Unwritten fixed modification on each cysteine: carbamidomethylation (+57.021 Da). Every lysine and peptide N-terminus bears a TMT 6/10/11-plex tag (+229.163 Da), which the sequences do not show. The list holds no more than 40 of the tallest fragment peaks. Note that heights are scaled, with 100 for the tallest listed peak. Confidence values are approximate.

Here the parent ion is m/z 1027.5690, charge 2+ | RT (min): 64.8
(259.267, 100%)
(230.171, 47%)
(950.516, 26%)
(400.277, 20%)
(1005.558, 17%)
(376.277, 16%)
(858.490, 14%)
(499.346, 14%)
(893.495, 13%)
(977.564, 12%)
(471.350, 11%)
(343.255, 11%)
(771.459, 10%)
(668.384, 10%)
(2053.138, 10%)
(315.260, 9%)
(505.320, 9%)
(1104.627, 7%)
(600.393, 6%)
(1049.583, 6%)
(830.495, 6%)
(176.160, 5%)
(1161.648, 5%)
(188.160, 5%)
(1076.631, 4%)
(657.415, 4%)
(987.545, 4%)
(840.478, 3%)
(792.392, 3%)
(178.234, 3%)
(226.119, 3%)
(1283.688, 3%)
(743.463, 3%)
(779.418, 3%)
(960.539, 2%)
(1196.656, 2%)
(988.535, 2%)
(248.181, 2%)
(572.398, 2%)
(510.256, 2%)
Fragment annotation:
ion	m/z
y1 +K	376.277
y2 +E	505.320
y3 +Y	668.384
y5 +PQ	893.495
y6 +G	950.516
y7 +V	1049.583
y8 +F	1196.656
y9 +S	1283.688
b1 +L	343.255
b2 +G	400.277
b3 +V	499.346
b4 +T	600.393
b5 +G	657.415
b6 +N	771.459
b7 +S	858.490
b8 +F	1005.558
b9 +V	1104.627
b10 +G	1161.648
y4-NH3	779.418
b7-H2O	840.478
b8-H2O	987.545
b8-NH3	988.535
a1	315.260
a3	471.350
a4	572.398
a6	743.463
a7	830.495
a8	977.564
a9	1076.631
int PQ	226.119
cleaved tag	230.171
Possible identities:
* LGVTGNSFVGPQYEK (firm)
PTMs: only the fixed ones | Formula: C88[13C]8H150N20[15N]2O27 | Theoretical neutral mass: 2053.1250 Da | Precursor mass error: -0.7 ppm | Matched intensity: 70% | Cleavages seen: 13 of 14 | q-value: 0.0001 | Observed mass: 2053.123 Da | Residues whose order the peaks leave open: P11-Q12

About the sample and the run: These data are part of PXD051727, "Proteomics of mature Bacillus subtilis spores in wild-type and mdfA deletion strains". The material is from Bacillus subtilis PY79. Sample conditions: strain: PY79; material: mature spores; extract: high pH reversed-phase peptide fraction; fraction: 5. The proteins had been digested by trypsin. The mass spectrometer used for acquisition was Orbitrap Fusion.